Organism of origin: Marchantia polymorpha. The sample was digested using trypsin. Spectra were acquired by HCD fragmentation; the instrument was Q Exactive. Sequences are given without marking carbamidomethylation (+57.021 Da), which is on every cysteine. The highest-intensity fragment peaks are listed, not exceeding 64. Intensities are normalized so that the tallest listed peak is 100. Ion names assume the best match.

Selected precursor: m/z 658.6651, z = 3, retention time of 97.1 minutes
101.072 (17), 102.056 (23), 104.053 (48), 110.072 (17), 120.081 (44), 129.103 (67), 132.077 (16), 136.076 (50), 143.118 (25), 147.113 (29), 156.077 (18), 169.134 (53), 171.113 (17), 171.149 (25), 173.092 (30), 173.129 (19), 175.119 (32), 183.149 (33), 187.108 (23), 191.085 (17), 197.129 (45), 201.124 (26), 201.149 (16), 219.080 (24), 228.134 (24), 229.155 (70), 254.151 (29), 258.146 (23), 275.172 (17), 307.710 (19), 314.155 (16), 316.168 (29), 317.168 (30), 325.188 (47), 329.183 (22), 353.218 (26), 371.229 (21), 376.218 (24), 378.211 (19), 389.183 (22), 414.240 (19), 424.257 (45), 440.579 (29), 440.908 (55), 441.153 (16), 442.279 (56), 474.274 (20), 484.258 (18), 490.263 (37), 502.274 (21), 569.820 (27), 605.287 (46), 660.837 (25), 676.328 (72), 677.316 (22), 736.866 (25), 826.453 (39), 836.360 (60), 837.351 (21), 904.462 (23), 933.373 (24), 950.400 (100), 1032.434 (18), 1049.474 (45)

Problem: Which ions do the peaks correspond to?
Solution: 147.11 [y1 +K], 275.17 [y3 +GA], 376.22 [y4 +T], 490.26 [y5 +N], 605.29 [y6 +D], 676.33 [y7 +A], 836.36 [y8 +C], 950.40 [y9 +N], 1049.47 [y10 +V], 736.87 [y15(2+)], 219.08 [b2 +MS], 389.18 [b4 +LG], 502.27 [b5 +L], 826.45 [b9], 129.10 [y1-H2O], 201.12 [y2-NH3], 258.15 [y3-NH3], 933.37 [y9-NH3], 1032.43 [y10-NH3], 314.16 [b3-H2O], 484.26 [b5-H2O], 191.09 [a2], 474.27 [a5], 228.13 [internal-VGA], 254.15 [internal-PVG], 325.19 [internal-PVGA], 371.23 [internal-SLGL], 424.26 [internal-PVGAV], 104.05 [Imm-M]

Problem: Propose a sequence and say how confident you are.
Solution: MSLGLPVGAVVNCADNTGAK
Assignment confidence: almost certain, 99%

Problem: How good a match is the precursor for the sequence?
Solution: Taking 658.6643 as the calculated m/z, the error equals +1.2 ppm.

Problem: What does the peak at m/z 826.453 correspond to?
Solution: The ion b9 gives the peak at m/z 826.453; it corresponds to the first 9 residues (MSLGLPVGA), charge 1+.